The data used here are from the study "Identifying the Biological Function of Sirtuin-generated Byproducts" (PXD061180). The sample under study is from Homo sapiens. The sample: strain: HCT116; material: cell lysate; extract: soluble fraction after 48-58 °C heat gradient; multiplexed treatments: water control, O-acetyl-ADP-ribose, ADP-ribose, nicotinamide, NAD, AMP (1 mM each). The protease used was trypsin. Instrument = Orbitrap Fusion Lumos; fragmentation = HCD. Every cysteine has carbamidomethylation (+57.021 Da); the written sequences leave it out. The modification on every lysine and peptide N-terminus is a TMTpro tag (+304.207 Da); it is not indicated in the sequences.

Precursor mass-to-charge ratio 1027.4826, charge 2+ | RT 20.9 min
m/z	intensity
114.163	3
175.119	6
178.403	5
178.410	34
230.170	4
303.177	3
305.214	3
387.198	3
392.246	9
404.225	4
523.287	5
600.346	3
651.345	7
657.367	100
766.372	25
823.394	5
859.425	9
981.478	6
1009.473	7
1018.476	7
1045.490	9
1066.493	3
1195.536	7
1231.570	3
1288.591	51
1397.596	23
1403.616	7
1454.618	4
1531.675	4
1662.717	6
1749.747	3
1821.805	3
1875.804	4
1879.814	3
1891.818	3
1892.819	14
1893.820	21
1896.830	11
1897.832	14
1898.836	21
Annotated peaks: 175.119: y1 +R, 303.177: y3 +GA, 404.225: y4 +T, 600.346: y6 +PV, 657.367: y7 +G, 859.425: y9 +SD, 1045.490: y11 +GE, 1231.570: y12 +W, 1288.591: y13 +G, 1403.616: y14 +D, 1531.675: y15 +Q, 1662.717: y16 +M, 392.246: b1 +S, 523.287: b2 +M, 651.345: b3 +Q, 766.372: b4 +D, 823.394: b5 +G, 1009.473: b6 +W, 1066.493: b7 +G, 1195.536: b8 +E, 1397.596: b10 +SD, 1454.618: b11 +G, 387.198: y4-NH3, 981.478: a6, 1018.476: precursor-H2O^2, 305.214: intact tag
Proposed peptide: SMQDGWGESDGPVTGAR
Estimated confidence: very strong, 99%
Formula: C79[13C]7H133N23[15N]2O31S; Share of listed intensity explained: 69%; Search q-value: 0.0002; Protein: Trinucleotide repeat-containing gene 6B protein (TNRC6B, Q9UPQ9); Position in protein: 992-1008; Taxon: Homo sapiens